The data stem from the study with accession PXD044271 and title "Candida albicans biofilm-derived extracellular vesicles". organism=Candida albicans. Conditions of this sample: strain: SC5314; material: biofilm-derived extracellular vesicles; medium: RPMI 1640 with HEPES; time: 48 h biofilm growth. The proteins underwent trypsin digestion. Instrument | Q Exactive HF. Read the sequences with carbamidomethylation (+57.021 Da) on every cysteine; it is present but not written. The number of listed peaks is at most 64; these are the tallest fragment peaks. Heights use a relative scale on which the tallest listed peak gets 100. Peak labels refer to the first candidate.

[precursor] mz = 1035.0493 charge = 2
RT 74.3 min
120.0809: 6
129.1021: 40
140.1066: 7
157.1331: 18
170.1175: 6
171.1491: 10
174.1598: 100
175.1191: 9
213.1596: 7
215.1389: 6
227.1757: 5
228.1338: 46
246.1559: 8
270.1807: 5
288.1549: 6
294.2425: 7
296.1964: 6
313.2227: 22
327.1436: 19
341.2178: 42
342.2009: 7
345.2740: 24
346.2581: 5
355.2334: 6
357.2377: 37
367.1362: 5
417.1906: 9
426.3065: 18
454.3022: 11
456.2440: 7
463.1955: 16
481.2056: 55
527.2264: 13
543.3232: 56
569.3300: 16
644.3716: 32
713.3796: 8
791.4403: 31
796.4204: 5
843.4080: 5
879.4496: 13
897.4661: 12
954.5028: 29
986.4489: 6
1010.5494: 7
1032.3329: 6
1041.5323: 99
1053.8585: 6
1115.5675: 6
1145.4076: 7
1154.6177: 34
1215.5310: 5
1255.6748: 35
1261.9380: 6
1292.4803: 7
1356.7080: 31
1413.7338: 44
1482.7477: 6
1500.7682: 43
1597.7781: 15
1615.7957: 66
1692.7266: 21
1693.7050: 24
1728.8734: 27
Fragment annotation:
y1 +R	175.1191
y2 +A	246.1559
y5 +PSI	543.3232
y6 +T	644.3716
y7 +F	791.4403
y8 +Y	954.5028
y9 +S	1041.5323
y10 +I	1154.6177
y11 +T	1255.6748
y12 +T	1356.7080
y13 +G	1413.7338
y14 +S	1500.7682
y15 +D	1615.7957
y16 +L	1728.8734
b3 +AGV	228.1338
b4 +L	341.2178
b5 +L	454.3022
b6 +D	569.3300
b8 +SG	713.3796
y14-H2O	1482.7477
y15-H2O	1597.7781
b9-H2O	796.4204
b10-H2O	897.4661
b11-H2O	1010.5494
a4	313.2227
a5	426.3065
int VL	213.1596
int TI	215.1389
int LL	227.1757
int GVL	270.1807
int LLD	342.2009
imm(F)	120.0809
Ranked matches:
  AGVLLDSGTTISYFTPSIAR [high, 99%]
Theoretical neutral mass: 2068.0841 Da
Explained intensity: 61%
Cleavages seen: 15 of 19
Protein's organism: Candida albicans
Neutral mass: 2068.084 Da
Termini: one end was not made by the enzyme
Order taken from the database: A1-V3, P16-I18